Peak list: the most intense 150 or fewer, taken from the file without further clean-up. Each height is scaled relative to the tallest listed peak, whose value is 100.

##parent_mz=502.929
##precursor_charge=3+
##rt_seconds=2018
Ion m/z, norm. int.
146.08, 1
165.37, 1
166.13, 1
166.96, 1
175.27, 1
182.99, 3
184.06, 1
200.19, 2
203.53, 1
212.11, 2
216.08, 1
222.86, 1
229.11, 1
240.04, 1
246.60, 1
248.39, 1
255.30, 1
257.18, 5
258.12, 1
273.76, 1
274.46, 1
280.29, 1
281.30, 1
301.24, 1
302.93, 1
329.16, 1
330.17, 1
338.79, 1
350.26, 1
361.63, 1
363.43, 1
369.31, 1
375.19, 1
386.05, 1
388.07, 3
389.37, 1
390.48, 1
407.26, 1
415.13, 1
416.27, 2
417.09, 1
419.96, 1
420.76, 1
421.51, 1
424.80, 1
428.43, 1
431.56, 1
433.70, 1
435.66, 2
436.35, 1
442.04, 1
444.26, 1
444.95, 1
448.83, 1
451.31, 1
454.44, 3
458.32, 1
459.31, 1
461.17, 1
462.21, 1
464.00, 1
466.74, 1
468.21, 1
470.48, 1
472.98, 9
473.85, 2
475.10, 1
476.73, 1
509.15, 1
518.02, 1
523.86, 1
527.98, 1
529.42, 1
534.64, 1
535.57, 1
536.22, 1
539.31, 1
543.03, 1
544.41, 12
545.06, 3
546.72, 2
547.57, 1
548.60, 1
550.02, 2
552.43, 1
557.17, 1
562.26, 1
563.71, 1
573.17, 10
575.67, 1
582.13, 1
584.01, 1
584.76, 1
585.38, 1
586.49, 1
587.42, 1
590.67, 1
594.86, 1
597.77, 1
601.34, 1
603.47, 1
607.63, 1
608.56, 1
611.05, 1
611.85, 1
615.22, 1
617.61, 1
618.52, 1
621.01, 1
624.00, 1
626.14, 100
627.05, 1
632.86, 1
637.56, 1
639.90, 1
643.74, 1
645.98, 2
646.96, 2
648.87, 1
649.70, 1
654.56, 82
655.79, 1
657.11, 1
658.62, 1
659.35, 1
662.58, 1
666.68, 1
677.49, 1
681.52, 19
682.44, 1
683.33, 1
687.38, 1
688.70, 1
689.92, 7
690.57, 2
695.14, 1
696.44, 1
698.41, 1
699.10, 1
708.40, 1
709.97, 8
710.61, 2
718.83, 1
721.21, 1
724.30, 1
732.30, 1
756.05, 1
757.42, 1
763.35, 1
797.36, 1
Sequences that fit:
* (+57.02)-AQYEALVETNRR (prob. 20%)
* AQYEALVE(+57.02)TNRR (prob. 15%)
* another sequence or form (prob. 65%)
The site of the modification is ambiguous.
Observed mass: 1505.765 Da
Fragment ions for the leading candidate:
257.18	b2
388.07	y6 2+
544.41	y9 2+
626.14	y10 2+
689.92	y11 2+

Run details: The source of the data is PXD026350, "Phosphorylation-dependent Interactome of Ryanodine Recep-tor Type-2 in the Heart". Origin (species): Mus musculus. Enzyme used for proteolysis: trypsin. Instrument and fragmentation method: LTQ Orbitrap Discovery, CID. Fragment tolerance: 0.5 m/z.